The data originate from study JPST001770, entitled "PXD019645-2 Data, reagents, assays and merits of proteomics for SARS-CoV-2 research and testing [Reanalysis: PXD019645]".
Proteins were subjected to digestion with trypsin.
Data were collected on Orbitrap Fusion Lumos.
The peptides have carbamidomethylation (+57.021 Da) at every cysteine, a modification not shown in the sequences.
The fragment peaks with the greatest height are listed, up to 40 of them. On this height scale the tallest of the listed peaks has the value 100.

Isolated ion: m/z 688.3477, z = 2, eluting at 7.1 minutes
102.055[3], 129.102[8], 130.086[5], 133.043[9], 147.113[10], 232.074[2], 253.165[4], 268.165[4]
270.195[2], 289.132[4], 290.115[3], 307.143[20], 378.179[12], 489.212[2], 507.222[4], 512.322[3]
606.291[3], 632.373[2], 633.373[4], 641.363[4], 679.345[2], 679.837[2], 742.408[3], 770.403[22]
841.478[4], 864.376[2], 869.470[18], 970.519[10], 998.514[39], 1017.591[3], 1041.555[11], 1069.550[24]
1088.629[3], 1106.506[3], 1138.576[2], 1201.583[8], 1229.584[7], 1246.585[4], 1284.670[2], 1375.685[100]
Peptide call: LRLEEEVEACK [firm, 99%]
PTMs: only the fixed ones
Chemical formula: C57H98N16O21S
Theoretical neutral mass: 1374.6813 Da
Backbone bonds with an ion: 8 of 10
Stretches of unproven order: L1-R2, L3-E4
Labelled peaks:
ion	m/z
Imm-E	102.06
y1-H2O	129.10
y1-NH3	130.09
Imm-C(cam)	133.04
y1	147.11
AC internal	232.07
b2-NH3	253.17
b2	270.20
y2-H2O	289.13
y2-NH3	290.12
y2	307.14
y3	378.18
y4-H2O	489.21
y4	507.22
b4	512.32
y5	606.29
b5	641.36
parent-H2O^2	679.35
parent-NH3^2	679.84
a6	742.41
b6	770.40
a7	841.48
y7	864.38
b7	869.47
a8	970.52
b8	998.51
a9	1041.56
b9	1069.55
y9	1106.51
a10	1201.58
b10	1229.58
parent	1375.69